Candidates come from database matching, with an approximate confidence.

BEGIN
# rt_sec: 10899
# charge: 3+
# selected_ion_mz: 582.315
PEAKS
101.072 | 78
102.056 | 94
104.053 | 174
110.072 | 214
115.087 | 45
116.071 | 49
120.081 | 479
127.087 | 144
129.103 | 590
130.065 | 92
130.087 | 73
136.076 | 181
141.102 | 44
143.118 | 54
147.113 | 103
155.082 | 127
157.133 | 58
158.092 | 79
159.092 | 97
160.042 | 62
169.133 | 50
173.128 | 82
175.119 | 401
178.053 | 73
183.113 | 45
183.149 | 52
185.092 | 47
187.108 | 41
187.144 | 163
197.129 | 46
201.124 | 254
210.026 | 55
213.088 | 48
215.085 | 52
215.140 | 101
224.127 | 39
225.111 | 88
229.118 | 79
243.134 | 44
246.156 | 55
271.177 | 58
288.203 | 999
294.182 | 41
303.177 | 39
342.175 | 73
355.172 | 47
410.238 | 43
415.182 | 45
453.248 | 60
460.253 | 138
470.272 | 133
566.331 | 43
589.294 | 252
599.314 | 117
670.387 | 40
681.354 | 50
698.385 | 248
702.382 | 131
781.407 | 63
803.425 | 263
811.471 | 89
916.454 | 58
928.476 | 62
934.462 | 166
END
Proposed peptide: DLKAGNVLMTLEGDIR, near certain, 99%
Mods: none; Molecular formula: C74H129N21O25S; Theoretical neutral mass: 1743.9189 Da; Backbone bonds with an ion: 10 of 15; Protein: Serine/threonine-protein kinase 10 (STK10, O94804); Protein's organism: Homo sapiens; Observed mass: 1743.923 Da
Assigned peaks:
y1+	175.119
y2+	288.203
y4+	460.253
y5+	589.294
y6+	702.382
y7+	803.425
y8+	934.462
b2+	229.118
b6+	599.314
b7+	698.385
b8+	811.471
y1-NH3+	158.092
y2-NH3+	271.177
y8-H2O+	916.454
b4-H2O+	410.238
b7-NH3+	681.354
a2+	201.124
a7+	670.387
internal-TL-CO	187.144
internal-TL-H2O	197.129
internal-TL	215.140
internal-LE	243.134
internal-AGNV	342.175
internal-LEGD	415.182
immonium E	102.056
immonium M	104.053

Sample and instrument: Sample species: Homo sapiens. Conditions of this sample: material: peripheral blood mononuclear cells; treatment: inflammatory stimulation; extract: nuclear proteins; method: Q Exactive LC-MS/MS. Protease: trypsin. The fragments were produced by HCD.